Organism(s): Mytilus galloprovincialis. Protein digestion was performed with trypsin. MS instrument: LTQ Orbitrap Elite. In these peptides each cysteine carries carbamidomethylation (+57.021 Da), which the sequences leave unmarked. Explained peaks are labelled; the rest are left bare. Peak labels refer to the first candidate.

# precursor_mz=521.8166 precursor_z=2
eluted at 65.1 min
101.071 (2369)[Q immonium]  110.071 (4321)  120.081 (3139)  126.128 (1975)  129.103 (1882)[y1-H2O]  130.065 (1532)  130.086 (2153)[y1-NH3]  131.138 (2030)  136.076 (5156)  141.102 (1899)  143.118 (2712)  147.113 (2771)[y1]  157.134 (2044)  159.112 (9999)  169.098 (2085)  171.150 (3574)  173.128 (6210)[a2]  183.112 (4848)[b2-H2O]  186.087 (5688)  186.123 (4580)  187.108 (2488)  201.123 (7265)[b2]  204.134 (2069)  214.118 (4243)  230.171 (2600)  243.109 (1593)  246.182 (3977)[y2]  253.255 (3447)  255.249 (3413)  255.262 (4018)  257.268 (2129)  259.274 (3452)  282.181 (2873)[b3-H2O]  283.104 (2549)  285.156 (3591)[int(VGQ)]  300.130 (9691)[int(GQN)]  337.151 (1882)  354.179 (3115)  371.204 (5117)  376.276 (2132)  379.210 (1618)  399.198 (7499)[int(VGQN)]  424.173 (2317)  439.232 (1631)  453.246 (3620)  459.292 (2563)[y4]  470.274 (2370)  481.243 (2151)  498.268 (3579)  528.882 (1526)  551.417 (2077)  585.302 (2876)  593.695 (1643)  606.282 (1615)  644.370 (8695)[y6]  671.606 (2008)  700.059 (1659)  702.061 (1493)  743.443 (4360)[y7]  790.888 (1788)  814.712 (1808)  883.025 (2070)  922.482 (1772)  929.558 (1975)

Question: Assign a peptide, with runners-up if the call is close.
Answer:
  ISVVGQNVVK (confidence 99%)

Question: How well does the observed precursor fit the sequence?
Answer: theoretical_mz=521.8164; error=+0.4 ppm.

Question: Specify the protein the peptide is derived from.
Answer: Talin (MGAL_10B081162, A0A8B6F0P5), residues 8 to 17.

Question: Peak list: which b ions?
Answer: b2.